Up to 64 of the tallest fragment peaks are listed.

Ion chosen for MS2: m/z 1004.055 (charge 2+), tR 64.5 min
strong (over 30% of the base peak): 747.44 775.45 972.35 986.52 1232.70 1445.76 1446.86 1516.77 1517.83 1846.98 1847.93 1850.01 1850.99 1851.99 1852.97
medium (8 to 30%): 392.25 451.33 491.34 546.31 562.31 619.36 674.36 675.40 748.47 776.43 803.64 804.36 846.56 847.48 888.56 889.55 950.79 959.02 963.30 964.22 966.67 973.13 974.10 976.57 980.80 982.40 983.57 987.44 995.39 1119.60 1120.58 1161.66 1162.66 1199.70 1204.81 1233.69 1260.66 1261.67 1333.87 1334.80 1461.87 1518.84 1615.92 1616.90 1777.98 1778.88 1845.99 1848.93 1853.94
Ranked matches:
#1 (tmtpro)-SVAGQVC(cam)LITGAGSGLGR, 99%
Matched intensity: 52% | Cleavages seen: 11 of 17 | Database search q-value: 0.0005 | Protein match: Retinol dehydrogenase 10 (RDH10, Q8IZV5) | Location: 33-50 | Species: Homo sapiens
Assigned peaks: 392.25 -> b1; 491.34 -> b2; 546.31 -> y6; 562.31 -> b3; 619.36 -> b4; 674.36 -> y8; 675.40 -> y8 isotope; 747.44 -> b5; 748.47 -> b5 isotope; 775.45 -> y9; 776.43 -> y9 isotope; 846.56 -> b6; 847.48 -> b6 isotope; 888.56 -> y10; 889.55 -> y10 isotope; 995.39 -> parent-H2O^2; 1119.60 -> b8; 1120.58 -> b8 isotope; 1161.66 -> y12; 1162.66 -> y12 isotope; 1232.70 -> b9; 1233.69 -> b9 isotope; 1260.66 -> y13; 1261.67 -> y13 isotope; 1333.87 -> b10; 1334.80 -> b10 isotope; 1445.76 -> y15; 1446.86 -> y15 isotope; 1461.87 -> b12; 1516.77 -> y16; 1517.83 -> y16 isotope; 1518.84 -> b13; 1615.92 -> y17

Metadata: Sample organism: Homo sapiens. The digestion used trypsin. Fragmentation: CID; instrument: Orbitrap Eclipse. Fragment m/z values are accurate only to about 0.5.